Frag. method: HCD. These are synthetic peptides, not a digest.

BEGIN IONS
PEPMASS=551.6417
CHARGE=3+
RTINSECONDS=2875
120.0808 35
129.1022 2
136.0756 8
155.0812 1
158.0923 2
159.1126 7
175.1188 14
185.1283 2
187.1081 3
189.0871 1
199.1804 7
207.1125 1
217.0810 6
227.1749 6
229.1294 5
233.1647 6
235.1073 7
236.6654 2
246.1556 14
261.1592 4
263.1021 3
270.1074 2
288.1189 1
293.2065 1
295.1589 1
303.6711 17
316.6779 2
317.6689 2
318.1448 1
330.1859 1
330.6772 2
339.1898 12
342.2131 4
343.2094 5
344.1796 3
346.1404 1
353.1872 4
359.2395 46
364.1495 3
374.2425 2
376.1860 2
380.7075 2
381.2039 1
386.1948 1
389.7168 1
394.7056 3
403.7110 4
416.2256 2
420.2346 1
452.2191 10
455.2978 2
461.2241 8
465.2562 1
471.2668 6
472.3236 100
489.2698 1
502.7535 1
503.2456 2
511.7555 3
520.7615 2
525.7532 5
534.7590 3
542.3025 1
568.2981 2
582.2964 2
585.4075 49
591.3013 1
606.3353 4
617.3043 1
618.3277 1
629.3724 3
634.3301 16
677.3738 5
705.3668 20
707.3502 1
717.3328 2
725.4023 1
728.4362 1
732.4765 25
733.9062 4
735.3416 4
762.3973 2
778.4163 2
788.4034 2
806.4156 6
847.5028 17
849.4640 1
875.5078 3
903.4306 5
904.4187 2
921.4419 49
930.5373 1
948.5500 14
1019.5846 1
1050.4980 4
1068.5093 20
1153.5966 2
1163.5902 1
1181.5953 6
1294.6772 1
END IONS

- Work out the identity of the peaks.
  175.1188 -> y1+ | 246.1556 -> y2+ | 359.2395 -> y3+ | 472.3236 -> y4+ | 236.6654 -> y4++ | 585.4075 -> y5+ | 293.2065 -> y5++ | 732.4765 -> y6+ | 847.5028 -> y7+ | 948.5500 -> y8+ | 1019.5846 -> y9+ | 733.9062 -> y12++ | 187.1081 -> b2+ | 343.2094 -> b3+ | 471.2668 -> b4+ | 634.3301 -> b5+ | 317.6689 -> b5++ | 705.3668 -> b6+ | 353.1872 -> b6++ | 806.4156 -> b7+ | 403.7110 -> b7++ | 921.4419 -> b8+ | 461.2241 -> b8++ | 1068.5093 -> b9+ | 534.7590 -> b9++ | 1181.5953 -> b10+ | 591.3013 -> b10++ | 1294.6772 -> b11+ | 158.0923 -> y1-NH3+ | 229.1294 -> y2-NH3+ | 342.2131 -> y3-NH3+ | 455.2978 -> y4-NH3+ | 930.5373 -> y8-H2O+ | 725.4023 -> y12-NH3++ | 617.3043 -> b5-NH3+ | 344.1796 -> b6-H2O++ | 788.4034 -> b7-H2O+ | 394.7056 -> b7-H2O++ | 903.4306 -> b8-H2O+ | 904.4187 -> b8-NH3+ | 452.2191 -> b8-H2O++ | 1050.4980 -> b9-H2O+ | 525.7532 -> b9-H2O++ | 1163.5902 -> b10-H2O+ | 582.2964 -> b10-H2O++ | 159.1126 -> a2+ | 606.3353 -> a5+ | 677.3738 -> a6+ | 778.4163 -> a7+ | 1153.5966 -> a10+ | 185.1283 -> int LA | 189.0871 -> int TD-CO | 199.1804 -> int LL-CO | 207.1125 -> int YA-CO | 217.0810 -> int TD | 227.1749 -> int LL | 233.1647 -> int FL-CO | 235.1073 -> int YA | 261.1592 -> int FL | 263.1021 -> int DF | 270.1074 -> int ATD-H2O | 288.1189 -> int ATD | 346.1404 -> int TDF-H2O | 364.1495 -> int TDF | 374.2425 -> int FLL | 376.1860 -> int DFL | 489.2698 -> int DFLL | 120.0808 -> F immonium | 136.0756 -> Y immonium

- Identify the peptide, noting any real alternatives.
  SVRQYATDFLLLAR, 0.99

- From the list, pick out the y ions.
  y1, y2, y3, y4, y5, y6, y7, y8, y9 and y12.

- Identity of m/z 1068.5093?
  m/z 1068.5093, ion b9+, the first 9 residues (SVRQYATDF), charge 1+.